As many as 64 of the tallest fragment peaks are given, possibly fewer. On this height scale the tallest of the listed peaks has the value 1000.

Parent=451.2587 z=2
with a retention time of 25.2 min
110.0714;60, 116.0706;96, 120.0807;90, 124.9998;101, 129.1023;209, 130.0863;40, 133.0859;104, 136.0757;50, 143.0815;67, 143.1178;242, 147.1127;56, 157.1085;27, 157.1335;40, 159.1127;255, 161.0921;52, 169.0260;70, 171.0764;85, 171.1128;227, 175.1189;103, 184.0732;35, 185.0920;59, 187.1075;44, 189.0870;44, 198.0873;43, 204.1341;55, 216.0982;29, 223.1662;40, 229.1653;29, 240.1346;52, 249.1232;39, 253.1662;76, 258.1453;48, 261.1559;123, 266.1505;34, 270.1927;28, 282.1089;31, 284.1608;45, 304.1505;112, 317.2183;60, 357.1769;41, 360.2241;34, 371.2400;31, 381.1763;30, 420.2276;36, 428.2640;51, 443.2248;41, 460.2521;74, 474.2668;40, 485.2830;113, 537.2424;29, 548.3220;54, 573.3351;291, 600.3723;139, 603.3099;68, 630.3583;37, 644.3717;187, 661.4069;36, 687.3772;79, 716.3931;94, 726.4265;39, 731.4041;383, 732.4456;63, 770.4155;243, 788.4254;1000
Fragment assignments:
304.1505,y3 +PST
460.2521,y4 +R
573.3351,y5 +L
644.3717,y6 +A
731.4041,y7 +S
788.4254,y8 +G
171.1128,b2 +LG
258.1453,b3 +S
189.0870,y2-H2O
443.2248,y4-NH3
770.4155,y8-H2O
240.1346,b3-H2O
143.1178,a2
185.0920,internal-PS
198.0873,internal-GSA-H2O
216.0982,internal-GSA
270.1927,internal-LR
428.2640,internal-SALR
ID: LGSALRPST
How sure: high, 99%
PTMs: none | Formula: C38H68N12O13 | Bond coverage: 6 of 8 | Protein's organism: Homo sapiens | Neutral mass: 900.503 Da | Order taken from the database: P7-T9

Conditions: Source species: Homo sapiens. Sample conditions: material: lung tumor tissue; clinical group: non-small cell lung carcinoma; extract: MHC class I immunoprecipitation (W6/32), eluted peptides. Enzyme field: none; sample not digested. The instrument in this experiment was orbitrap.